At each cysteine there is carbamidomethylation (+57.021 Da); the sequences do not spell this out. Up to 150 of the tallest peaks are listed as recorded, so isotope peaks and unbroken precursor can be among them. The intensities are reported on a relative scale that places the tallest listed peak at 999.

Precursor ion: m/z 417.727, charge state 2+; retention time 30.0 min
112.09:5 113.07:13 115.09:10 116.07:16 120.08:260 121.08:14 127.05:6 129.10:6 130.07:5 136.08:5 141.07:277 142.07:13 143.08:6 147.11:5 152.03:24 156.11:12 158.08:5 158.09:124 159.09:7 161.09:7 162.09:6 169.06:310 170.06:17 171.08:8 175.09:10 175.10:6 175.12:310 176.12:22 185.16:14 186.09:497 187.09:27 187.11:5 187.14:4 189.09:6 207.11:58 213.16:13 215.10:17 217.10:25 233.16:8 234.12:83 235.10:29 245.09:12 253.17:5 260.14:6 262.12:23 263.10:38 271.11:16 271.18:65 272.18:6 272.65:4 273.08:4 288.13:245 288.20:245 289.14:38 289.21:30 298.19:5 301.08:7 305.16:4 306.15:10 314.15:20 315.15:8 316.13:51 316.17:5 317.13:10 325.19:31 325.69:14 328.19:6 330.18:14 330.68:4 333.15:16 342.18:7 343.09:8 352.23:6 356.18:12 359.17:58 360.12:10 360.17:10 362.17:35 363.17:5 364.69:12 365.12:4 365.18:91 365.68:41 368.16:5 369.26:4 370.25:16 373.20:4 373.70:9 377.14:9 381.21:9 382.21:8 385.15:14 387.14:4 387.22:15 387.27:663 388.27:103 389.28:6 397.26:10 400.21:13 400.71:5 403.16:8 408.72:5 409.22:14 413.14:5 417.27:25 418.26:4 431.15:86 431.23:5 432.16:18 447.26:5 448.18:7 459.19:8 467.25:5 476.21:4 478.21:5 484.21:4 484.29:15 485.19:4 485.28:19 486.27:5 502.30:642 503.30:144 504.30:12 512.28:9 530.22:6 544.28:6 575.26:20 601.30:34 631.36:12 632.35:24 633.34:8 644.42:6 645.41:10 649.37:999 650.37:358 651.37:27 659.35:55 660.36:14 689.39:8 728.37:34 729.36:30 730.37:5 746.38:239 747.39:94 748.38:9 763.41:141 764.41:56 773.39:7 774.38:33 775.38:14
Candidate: ANFDVIR 99%
Formula: C37H59N11O11
Monoisotopic mass: 833.4396 Da
Bond coverage: 6 of 6
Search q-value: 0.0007
Residues the ladder does not order: none
Annotation: y1 175.12, y2 288.20, y3 387.27, y4 502.30, y5 649.37, y5^2 325.19, y6 763.41, y6^2 382.21, b2 186.09, b3 333.15, b4 448.18, y2-NH3 271.18, y3-H2O 369.26, y3-NH3 370.25, y4-H2O 484.29, y5-H2O 631.36, y5-NH3 632.35, y6-NH3 746.38, y6-H2O^2 373.20, y6-NH3^2 373.70, b2-NH3 169.06, b3-NH3 316.13, b4-NH3 431.15, a2 158.09, a3 305.16, prec-H2O^2 408.72, prec-NH3^2 409.22, int. VI-CO 185.16, int. DV-CO 187.11, int. VI 213.16, int. DV 215.10, int. NF-CO 234.12, int. NF 262.12, int. FD 263.10, int. DVI 328.19, int. FDV 362.17, int. NFD 377.14, int. NFDV 476.21, R-NH3 immonium 112.09, F immonium 120.08, F immonium M+1 121.08, a2 M+1 159.09, b2-NH3 M+1 170.06, y1 M+1 176.12, b2 M+1 187.09, y2-NH3 M+1 272.18, y2 M+1 289.21, b3-NH3 M+1 317.13, y5^2 M+1 325.69, int. FDV M+1 363.17, y3 M+1 388.27, y3 M+2 389.28, b4-NH3 M+1 432.16, y4 M+1 503.30, y4 M+2 504.30, y5 M+1 650.37, y5 M+2 651.37, y6-NH3 M+1 747.39, y6 M+1 764.41

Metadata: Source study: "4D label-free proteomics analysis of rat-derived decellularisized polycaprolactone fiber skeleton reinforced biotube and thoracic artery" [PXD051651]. Organism(s): Rattus norvegicus. Sample details: material: decellularized polycaprolactone fiber reinforced biotube. Proteins were digested with trypsin. Instrument and fragmentation method: Orbitrap Fusion, HCD.